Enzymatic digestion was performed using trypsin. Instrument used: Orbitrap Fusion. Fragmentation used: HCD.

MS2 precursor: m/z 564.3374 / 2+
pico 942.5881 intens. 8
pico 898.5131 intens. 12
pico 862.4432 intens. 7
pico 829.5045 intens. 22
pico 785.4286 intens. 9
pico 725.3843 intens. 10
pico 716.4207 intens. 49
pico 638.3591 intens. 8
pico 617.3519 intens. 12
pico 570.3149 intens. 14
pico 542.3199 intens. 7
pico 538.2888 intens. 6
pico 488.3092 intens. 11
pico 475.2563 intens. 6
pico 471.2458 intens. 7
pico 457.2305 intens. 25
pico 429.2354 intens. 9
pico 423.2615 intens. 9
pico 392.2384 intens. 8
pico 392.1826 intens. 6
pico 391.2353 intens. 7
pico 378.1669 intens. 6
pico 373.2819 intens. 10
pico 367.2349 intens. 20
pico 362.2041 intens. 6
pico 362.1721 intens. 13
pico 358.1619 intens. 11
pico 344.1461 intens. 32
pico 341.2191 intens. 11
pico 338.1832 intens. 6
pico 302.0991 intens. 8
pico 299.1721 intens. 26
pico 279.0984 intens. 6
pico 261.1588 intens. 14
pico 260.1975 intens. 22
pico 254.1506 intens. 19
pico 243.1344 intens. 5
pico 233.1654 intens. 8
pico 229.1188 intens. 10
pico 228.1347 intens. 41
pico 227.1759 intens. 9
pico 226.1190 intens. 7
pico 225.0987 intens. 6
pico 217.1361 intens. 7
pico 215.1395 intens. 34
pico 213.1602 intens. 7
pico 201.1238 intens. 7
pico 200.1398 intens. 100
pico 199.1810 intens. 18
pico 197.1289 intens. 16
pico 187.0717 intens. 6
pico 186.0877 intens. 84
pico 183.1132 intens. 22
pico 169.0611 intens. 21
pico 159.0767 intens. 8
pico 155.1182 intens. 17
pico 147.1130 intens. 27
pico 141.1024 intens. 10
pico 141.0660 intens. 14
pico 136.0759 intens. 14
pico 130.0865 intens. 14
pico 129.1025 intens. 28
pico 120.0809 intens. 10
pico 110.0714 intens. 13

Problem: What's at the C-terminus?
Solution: It is lysine (K).

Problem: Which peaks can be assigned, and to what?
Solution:
- y1-H2O, 129.1025
- y1-NH3, 130.0865
- y1, 147.1130
- b2-NH3, 169.0611
- b2, 186.0877
- y2, 260.1975
- b3, 299.1721
- int. NLI, 341.2191
- int. VED, 344.1461
- int. EDL, 358.1619
- y3, 373.2819
- int. IVED, 457.2305
- int. EDLL, 471.2458
- y4, 488.3092
- y5, 617.3519
- y6, 716.4207
- y7, 829.5045
- y8, 942.5881

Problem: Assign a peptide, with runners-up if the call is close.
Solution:
- ANLIVEDLLK | confident

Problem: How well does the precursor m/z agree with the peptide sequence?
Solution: The mass error is +0.4 ppm, as the calculated m/z is 564.3372.

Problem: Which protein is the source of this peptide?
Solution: 1-deoxy-D-xylulose-5-phosphate synthase (dxs, D5RBB8), residues 573 to 582.

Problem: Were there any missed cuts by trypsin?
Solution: There are none.

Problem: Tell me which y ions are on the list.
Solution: y1, y2, y3, y4, y5, y6, y7 and y8.